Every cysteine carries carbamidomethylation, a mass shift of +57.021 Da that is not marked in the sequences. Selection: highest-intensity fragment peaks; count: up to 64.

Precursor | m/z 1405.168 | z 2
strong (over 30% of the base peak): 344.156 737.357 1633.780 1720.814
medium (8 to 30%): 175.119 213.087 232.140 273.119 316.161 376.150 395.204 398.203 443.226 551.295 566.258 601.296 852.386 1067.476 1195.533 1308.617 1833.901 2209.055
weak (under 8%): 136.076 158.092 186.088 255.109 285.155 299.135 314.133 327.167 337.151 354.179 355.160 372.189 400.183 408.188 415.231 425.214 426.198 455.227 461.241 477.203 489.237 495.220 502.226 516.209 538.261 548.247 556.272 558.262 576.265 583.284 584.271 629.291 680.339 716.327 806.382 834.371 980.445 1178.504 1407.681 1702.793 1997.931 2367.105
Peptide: ASNAVGTPDYISPEVLQSQN[Deamidated]GEGVYGR
Reliability: 99%
Chemical formula: C120H185N33O45
Share of listed intensity explained: 85%
Bond coverage: 19 of 26
Observed mass: 2808.321 Da
Stretches of unproven order: A1-N3, G6-T7, P8-Y10, P13-E14, G23-V24
Fragment annotation:
136.076,immonium Y
158.092,y1-17
175.119,y1
186.088,internal-NA
213.087,internal-PD
232.140,y2
255.109,b3-18
273.119,b3
285.155,internal-NAV
314.133,internal-TPD
316.161,a4
344.156,b4
372.189,internal-SNAV
376.150,internal-PDY
395.204,y3
415.231,a5
425.214,b5-18
426.198,b5-17
443.226,b5
461.241,internal-YISP
489.237,internal-PDYI
551.295,y5
576.265,internal-PDYIS
583.284,b7-18
584.271,b7-17
601.296,b7
680.339,y6
737.357,y7
834.371,y8-18
852.386,y8
980.445,y9
1067.476,y10
1178.504,y11-17
1195.533,y11
1308.617,y12
1407.681,y13
1633.780,y15
1702.793,y16-18
1720.814,y16
1833.901,y17
2209.055,y20
2367.105,y22

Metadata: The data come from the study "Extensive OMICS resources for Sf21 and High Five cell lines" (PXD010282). Species in the dataset: Spodoptera frugiperda and Trichoplusia ni. Recorded for this sample: strain: Sf21; material: cells; extract: tryptic peptides, high pH reversed-phase prefractionated; method: MaxQuant Andromeda peak list, HCD FTMS. The protein sample was treated with trypsin for digestion. Charge deconvolution was applied to those fragments whose charge was readable.